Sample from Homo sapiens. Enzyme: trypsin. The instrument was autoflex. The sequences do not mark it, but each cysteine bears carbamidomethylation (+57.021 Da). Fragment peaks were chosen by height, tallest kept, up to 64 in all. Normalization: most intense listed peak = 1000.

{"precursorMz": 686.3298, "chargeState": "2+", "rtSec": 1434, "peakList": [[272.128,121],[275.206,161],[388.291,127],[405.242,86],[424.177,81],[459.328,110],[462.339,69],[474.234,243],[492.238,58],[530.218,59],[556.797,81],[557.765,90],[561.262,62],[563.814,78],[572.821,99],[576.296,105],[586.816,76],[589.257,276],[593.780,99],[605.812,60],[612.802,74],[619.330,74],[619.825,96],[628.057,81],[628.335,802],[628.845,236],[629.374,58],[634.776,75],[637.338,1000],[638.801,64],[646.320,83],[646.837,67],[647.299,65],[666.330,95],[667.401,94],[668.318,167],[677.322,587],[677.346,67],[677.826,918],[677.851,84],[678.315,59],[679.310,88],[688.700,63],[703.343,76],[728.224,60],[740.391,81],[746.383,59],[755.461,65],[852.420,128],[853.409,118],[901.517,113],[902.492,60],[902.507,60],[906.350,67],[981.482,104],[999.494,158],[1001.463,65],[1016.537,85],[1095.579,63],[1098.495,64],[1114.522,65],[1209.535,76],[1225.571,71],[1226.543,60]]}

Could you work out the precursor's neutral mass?
The expression (m/z − 1.00728) × 2 evaluates to 1370.645 Da.

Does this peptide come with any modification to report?
The answer is yes: phosphorylation on S5.

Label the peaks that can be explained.
y2: 275.206
y3: 388.291
y4: 459.328
y7: 852.420
y8: 999.494
y9: 1114.522
y9++: 557.765
b10: 1225.571
y6-H2O: 667.401
y8-H3PO4: 901.517
y8-H2O: 981.482
y9-H3PO4: 1016.537
y10-H3PO4++: 572.821
y10-H2O++: 612.802
b5-H3PO4: 589.257
precursor-H3PO4++: 637.338
precursor-H2O++: 677.322
precursor-NH3++: 677.826

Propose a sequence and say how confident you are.
EKDFS(ph)PEALKK [almost certain, 99%]

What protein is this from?
Eukaryotic translation initiation factor 3 subunit H (EIF3H, O15372), residues 179 to 189.

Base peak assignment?
That peak, m/z 637.338, is precursor-H3PO4++: the whole peptide after loss of phosphoric acid.

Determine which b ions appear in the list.
b10.